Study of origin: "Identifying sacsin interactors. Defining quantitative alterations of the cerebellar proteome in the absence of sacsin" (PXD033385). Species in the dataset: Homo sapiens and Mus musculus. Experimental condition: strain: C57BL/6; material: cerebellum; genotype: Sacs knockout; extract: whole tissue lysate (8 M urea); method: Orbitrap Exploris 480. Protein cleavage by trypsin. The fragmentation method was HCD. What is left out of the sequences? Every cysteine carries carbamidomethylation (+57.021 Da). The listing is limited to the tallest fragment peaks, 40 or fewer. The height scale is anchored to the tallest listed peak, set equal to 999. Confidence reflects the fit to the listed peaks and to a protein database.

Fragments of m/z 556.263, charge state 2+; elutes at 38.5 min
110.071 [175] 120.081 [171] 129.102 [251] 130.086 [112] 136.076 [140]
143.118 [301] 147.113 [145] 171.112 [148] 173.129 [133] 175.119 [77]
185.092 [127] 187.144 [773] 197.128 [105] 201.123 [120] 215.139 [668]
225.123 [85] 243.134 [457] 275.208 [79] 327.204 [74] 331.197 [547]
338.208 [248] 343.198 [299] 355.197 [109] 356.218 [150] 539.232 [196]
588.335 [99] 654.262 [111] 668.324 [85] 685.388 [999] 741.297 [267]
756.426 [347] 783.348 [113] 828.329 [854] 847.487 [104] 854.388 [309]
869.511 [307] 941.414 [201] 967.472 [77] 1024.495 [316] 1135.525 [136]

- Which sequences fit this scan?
  GLISSDGFCR
Estimated confidence: 99%
Lower-ranked matches: none close

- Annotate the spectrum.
  175.12 -> y1 | 539.23 -> y4 | 654.26 -> y5 | 741.30 -> y6 | 828.33 -> y7 | 941.41 -> y8 | 171.11 -> b2 | 143.12 -> a2 | 120.08 -> imm. F
Probable second peptide in the scan: ELLAPSGLPSK, 2+, precursor 556.32. Ions: 147.11 -> y1 | 243.13 -> b2 | 331.20 -> y3 | 356.22 -> b3 | 588.34 -> y6 | 685.39 -> y7 | 756.43 -> y8 | 869.51 -> y9